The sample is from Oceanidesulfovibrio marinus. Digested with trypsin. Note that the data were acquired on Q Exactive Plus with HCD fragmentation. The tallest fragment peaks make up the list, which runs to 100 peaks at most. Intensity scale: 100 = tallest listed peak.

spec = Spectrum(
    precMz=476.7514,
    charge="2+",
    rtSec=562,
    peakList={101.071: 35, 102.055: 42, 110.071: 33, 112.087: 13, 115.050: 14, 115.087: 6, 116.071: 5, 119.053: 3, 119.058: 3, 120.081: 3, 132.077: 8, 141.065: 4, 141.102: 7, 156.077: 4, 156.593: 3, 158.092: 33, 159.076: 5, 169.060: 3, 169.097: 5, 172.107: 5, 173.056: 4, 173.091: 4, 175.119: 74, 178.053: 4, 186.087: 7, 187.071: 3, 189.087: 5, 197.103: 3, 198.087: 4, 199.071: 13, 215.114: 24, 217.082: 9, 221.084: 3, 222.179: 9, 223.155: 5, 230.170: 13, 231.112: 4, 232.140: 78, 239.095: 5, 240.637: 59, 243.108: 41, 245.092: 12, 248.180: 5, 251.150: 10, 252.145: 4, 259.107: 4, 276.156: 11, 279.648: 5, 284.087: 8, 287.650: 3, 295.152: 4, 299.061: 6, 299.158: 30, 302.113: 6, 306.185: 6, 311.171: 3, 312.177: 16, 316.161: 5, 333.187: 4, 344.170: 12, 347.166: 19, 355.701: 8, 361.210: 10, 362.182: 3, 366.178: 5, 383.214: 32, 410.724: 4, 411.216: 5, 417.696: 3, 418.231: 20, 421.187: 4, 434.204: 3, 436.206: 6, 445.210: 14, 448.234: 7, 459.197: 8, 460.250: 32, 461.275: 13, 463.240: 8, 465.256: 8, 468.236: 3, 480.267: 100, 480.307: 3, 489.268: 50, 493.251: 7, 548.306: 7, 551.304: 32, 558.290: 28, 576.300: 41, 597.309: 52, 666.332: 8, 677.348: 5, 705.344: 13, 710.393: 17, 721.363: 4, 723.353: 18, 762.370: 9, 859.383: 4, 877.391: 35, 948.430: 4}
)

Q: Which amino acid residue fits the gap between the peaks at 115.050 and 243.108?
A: The peaks are 128.058 apart, matching glutamine (Q) with residue mass 128.059.

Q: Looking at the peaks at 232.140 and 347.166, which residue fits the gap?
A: Measured gap 115.026 versus residue mass 115.027: a match to aspartate (D).

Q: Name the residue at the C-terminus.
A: Residue: arginine (R).

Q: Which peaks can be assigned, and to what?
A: 101.07 is imm. Q | 110.07 is imm. H | 112.09 is imm. R-NH3 | 115.05 is b2 | 158.09 is y1-NH3 | 175.12 is y1 | 215.11 is a3 | 232.14 is y2 | 243.11 is b3 | 299.16 is y5^2+ | 347.17 is y3 | 355.70 is y6^2+ | 366.18 is int HLD | 410.72 is y7-H2O^2+ | 411.22 is y7-NH3^2+ | 460.25 is y4 | 465.26 is a5 | 468.24 is p-NH3^2+ | 493.25 is b5 | 597.31 is y5 | 710.39 is y6 | 721.36 is b7

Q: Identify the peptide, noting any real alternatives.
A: GGQLHLDGR
How sure: almost certain

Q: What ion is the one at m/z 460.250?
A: m/z 460.250: y4, the last 4 residues (LDGR), charge 1+.

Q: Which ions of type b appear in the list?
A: b2, b3, b5 and b7.

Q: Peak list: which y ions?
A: y1, y2, y3, y4, y5 and y6.

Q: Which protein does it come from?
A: CoB--CoM heterodisulfide reductase iron-sulfur subunit A family protein (E8L03_01880, A0ABX6NAY8), residues 334 to 342 (not unique: other genes encoding it, 3).